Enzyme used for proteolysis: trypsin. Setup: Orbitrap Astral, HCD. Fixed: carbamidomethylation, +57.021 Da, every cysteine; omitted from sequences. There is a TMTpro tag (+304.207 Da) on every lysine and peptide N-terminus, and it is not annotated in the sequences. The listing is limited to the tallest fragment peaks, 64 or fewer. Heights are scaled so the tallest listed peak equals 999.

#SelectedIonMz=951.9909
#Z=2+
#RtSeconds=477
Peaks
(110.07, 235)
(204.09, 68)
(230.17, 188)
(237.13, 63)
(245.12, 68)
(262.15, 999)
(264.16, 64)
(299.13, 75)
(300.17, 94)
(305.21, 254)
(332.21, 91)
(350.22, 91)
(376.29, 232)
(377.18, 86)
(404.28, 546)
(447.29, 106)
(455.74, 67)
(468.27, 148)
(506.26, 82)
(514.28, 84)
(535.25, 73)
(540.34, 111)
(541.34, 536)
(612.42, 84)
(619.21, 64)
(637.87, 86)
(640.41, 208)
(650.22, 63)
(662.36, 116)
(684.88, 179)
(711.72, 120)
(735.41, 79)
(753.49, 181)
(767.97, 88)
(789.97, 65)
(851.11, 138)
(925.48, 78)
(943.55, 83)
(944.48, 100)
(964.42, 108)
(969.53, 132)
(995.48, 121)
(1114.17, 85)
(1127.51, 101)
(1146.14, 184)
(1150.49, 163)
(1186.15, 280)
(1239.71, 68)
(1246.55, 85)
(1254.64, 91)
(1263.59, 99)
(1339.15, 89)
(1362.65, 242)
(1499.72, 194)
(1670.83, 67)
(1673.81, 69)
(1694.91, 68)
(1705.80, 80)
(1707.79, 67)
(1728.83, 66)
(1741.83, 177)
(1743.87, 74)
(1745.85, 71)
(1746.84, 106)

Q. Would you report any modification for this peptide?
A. Modifications to report: none.

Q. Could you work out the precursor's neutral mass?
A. 1901.967 Da, calculated as (m/z − 1.00728) × 2.

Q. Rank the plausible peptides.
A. VHVLWWNESADSR
Probability correct: 99%
Alternative assignments: nothing close

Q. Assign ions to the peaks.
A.
  262.15 y2
  404.28 b1
  541.34 b2
  305.21 intact tag
  1362.65 y11
  110.07 immonium H
  376.29 a1
  640.41 b3
  1499.72 y12
  753.49 b4
  684.88 b8^2
  1150.49 y9
  964.42 y8
  1263.59 y10
  300.17 int(LW)
  350.22 int(HVL)
  377.18 y3
  1246.55 y10-NH3
  612.42 a3
  535.25 y5
  245.12 y2-NH3
  1239.71 b7
  1728.83 b12
  237.13 int(HV)